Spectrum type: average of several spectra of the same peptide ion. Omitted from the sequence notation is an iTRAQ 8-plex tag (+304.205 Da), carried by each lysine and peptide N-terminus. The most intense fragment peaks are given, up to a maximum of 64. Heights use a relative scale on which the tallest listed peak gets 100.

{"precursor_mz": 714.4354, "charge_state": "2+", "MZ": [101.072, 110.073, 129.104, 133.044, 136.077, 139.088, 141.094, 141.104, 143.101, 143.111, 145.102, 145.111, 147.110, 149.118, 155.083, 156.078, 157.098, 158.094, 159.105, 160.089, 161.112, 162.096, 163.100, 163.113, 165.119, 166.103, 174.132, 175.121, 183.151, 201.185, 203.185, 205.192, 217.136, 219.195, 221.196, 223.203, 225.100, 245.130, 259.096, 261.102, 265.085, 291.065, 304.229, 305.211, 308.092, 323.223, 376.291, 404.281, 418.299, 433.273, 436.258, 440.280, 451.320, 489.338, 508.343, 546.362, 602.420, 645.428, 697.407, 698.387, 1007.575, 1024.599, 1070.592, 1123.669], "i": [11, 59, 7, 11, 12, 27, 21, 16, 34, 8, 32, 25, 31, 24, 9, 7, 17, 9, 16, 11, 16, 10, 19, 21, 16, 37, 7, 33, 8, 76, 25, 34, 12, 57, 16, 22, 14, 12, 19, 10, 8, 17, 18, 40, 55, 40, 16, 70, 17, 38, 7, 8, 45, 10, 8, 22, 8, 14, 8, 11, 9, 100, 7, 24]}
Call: VPLGNANLIGR (low, 60%)
Matched peaks: y1+ (175.121); y10+ (1024.599); b1+ (404.281); y1-NH3+ (158.094); y10-NH3+ (1007.575); a1+ (376.291); whole tag (305.211)

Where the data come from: Species of origin: Escherichia coli. Ion dissociation was performed by HCD.